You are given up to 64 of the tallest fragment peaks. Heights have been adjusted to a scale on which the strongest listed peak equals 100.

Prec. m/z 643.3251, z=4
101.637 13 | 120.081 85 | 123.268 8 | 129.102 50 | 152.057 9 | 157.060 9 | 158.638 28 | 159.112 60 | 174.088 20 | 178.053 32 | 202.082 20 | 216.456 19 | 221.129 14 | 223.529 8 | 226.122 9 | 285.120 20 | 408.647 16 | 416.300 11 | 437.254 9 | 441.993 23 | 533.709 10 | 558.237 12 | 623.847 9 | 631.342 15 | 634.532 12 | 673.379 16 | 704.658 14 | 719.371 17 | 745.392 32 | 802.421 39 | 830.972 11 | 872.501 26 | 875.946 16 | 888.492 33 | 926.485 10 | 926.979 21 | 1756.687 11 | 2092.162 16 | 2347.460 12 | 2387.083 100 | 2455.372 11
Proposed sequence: NSTAMLTTFNEVNM[+15.9949]KPIMDLRK
Confidence: more likely than not, 65%
Alternatives: NSTAMLTTFNEVNMKPIM[+15.9949]DLRK - less likely, 25%
Protein match: Dihydrolipoyllysine-residue succinyltransferase component of 2-oxoglutarate dehydrogenase complex (sucB, P0AFG7); Residues: 197-218; Organism: Escherichia coli
Fragment annotation (top candidate): 120.081 imm(F) | 129.102 y1-H2O | 802.421 y13^2 | 745.392 y12^2 | 872.501 y7 | 926.979 y15^2 13C | 174.088 a2 | 285.120 b3-H2O | 202.082 b2 | 875.946 y14^2 | 631.342 y10^2 | 416.300 y3 | 926.485 y15^2

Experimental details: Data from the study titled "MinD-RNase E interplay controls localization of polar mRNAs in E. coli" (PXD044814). The biological material was derived from Escherichia coli. Sample details: strain: chi1488 (minicell-producing); material: minicells (cell poles); extract: anti-GFP pull-down of MS2-GFP-bound RNA, on-bead tryptic digest. The peptides come from proteins digested with trypsin. MS used: Q Exactive Plus. Note that fragments of known charge are reported as if singly charged.